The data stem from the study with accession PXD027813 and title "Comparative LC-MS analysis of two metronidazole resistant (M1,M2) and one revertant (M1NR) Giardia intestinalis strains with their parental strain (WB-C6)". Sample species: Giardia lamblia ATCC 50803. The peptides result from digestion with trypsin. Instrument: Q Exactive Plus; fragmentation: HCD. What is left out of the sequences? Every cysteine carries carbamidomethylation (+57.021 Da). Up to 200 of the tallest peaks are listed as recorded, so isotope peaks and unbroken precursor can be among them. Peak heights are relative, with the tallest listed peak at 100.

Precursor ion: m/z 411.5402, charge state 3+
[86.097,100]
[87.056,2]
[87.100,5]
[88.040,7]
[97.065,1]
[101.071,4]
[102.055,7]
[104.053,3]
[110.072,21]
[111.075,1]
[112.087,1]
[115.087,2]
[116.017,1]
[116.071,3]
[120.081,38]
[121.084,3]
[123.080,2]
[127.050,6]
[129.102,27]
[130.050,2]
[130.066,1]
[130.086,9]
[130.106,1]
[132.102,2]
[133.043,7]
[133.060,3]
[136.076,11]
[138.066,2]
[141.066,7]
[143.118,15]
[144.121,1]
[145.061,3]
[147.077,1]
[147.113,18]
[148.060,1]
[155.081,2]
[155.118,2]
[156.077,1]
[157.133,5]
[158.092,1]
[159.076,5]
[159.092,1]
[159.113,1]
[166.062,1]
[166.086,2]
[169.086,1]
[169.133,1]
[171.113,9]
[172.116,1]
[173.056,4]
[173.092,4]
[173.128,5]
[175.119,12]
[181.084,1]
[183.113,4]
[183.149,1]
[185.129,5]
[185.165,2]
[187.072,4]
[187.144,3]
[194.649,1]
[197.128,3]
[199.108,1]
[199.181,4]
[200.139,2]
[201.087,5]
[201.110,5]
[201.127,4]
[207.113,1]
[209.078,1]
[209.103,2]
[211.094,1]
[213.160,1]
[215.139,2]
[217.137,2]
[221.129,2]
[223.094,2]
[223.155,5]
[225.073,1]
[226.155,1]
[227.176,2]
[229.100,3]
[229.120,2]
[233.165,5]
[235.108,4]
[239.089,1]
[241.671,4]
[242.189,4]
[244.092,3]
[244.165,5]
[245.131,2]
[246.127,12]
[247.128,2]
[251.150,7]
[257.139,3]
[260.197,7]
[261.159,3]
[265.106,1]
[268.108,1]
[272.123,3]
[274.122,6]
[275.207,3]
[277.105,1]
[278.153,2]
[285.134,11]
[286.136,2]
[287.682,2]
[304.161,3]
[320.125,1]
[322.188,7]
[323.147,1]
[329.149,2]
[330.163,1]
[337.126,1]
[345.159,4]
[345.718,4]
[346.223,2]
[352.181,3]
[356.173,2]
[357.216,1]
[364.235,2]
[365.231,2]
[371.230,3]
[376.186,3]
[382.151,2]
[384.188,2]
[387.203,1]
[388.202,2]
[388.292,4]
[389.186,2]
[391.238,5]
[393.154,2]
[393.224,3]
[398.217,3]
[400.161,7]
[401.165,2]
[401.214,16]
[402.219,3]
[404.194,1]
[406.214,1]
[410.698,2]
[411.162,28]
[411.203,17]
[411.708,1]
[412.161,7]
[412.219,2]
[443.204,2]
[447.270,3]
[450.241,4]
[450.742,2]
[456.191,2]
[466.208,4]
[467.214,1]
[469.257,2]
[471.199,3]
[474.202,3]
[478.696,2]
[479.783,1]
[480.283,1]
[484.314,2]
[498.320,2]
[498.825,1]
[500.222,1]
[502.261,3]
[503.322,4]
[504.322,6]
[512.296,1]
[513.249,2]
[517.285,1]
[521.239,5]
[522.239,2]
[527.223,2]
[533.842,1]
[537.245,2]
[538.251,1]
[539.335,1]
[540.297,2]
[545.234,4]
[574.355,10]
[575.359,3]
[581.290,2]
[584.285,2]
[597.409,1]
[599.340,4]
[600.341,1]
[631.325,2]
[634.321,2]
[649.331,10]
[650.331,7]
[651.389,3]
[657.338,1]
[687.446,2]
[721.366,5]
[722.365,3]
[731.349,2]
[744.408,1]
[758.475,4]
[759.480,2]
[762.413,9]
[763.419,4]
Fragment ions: {"86.10": "imm(L/I)", "87.10": "imm(L/I) isotope", "88.04": "imm(D)", "102.06": "imm(E)", "110.07": "imm(H)", "111.08": "imm(H) isotope", "112.09": "imm(R-NH3)", "120.08": "imm(F)", "121.08": "imm(F) isotope", "158.09": "y1-NH3", "159.08": "a2", "175.12": "y1", "187.07": "b2", "201.11": "y3++", "304.16": "y2", "384.19": "y3-NH3", "398.22": "internal FHI", "400.16": "internal DFH", "401.17": "internal DFH isotope", "401.21": "y3", "402.22": "y3 isotope", "443.20": "a4", "450.24": "y7++", "450.74": "y7++ isotope", "471.20": "b4", "502.26": "y4", "513.25": "internal DFHI", "581.29": "y9++", "584.29": "b5", "631.33": "y5-H2O", "649.33": "y5", "650.33": "y5 isotope", "731.35": "b6", "744.41": "y6-H2O", "762.41": "y6", "763.42": "y6 isotope"}
Rank 1: ADFHIFTPER
Probability: 0.99
Next best: -
Formula: C57H81N15O16 | Error: +0.2 ppm | Explained intensity: 35% | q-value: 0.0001 | Protein's organism: Giardia intestinalis | Precursor neutral mass: 1231.599 Da | Residues the ladder does not order: none